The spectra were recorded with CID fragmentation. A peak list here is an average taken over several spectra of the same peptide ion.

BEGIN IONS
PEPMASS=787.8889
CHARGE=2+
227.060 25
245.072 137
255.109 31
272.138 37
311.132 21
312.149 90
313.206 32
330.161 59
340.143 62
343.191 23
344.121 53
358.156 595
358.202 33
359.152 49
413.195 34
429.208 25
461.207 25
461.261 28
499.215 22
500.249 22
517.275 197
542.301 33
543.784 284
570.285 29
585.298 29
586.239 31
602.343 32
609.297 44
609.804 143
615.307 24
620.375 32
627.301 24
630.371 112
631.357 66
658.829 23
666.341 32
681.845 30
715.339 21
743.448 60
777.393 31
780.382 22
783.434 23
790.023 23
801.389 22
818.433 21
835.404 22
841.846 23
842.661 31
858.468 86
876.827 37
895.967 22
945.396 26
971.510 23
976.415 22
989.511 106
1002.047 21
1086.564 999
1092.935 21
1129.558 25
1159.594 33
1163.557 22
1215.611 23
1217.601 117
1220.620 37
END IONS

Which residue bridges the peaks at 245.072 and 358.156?
Spacing 113.084 -> leucine or isoleucine (L/I), residue mass 113.084.

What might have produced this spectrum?
- EDIMPMDLIGVWR (0.99)

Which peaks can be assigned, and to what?
517.275 y4; 630.371 y5; 743.448 y6; 858.468 y7; 989.511 y8; 1086.564 y9; 543.784 y9^2+; 1217.601 y10; 609.297 y10^2+; 245.072 b2; 358.156 b3; 586.239 b5; 945.396 b8; 500.249 y4-NH3; 971.510 y8-H2O; 227.060 b2-H2O; 340.143 b3-H2O; 330.161 a3; 344.121 internal-PMD; 570.285 internal-PMDLI; 627.301 internal-PMDLIG

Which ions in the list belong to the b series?
b2, b3, b5 and b8.

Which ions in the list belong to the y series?
y4, y5, y6, y7, y8, y9 and y10.

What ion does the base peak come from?
For m/z 1086.564, the assignment is y9: the last 9 residues (PMDLIGVWR), charge 1+.

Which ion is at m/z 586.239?
The ion b5 gives the peak at m/z 586.239; it corresponds to the first 5 residues (EDIMP), charge 1+.